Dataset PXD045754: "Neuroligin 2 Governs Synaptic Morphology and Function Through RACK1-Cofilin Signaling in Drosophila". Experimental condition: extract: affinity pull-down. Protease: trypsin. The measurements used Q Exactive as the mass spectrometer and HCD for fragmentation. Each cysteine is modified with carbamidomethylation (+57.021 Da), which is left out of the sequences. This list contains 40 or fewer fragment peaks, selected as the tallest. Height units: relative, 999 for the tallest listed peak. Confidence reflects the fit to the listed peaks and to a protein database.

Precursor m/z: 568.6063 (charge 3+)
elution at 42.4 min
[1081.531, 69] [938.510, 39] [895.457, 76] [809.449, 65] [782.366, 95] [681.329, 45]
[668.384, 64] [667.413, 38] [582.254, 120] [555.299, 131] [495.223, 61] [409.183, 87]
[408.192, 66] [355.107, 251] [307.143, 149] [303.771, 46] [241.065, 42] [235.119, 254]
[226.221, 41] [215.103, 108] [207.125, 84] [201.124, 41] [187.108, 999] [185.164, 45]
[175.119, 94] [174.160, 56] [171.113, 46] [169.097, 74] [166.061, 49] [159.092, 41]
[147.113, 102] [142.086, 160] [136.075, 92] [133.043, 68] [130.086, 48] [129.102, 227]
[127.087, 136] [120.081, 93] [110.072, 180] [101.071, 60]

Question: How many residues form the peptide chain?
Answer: It contains 15 residues.

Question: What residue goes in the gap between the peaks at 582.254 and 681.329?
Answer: The separation is 99.075, consistent with valine (V) at residue mass 99.068.

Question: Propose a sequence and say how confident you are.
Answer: DVSSPHWITVSSTCK, 0.99

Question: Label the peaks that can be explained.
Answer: 110.07 imm H; 129.10 y1-H2O; 130.09 y1-NH3; 133.04 imm C(cam); 147.11 y1; 159.09 imm W; 187.11 a2; 201.12 int. TV; 207.13 int. PH-CO; 215.10 b2; 235.12 int. PH; 307.14 y2; 408.19 y3; 409.18 int. SSPH; 495.22 y4; 582.25 y5; 681.33 y6; 782.37 y7; 895.46 y8; 1081.53 y9

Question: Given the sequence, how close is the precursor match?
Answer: A theoretical m/z of 568.6068 puts the error at -0.8 ppm.

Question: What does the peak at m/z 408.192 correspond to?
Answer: Peak m/z 408.192 -> y3: the last 3 residues (TCK), charge 1+.

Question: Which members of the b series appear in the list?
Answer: b2.

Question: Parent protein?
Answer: Bent, isoform F (bt, D1YSG0), residues 7485 to 7499.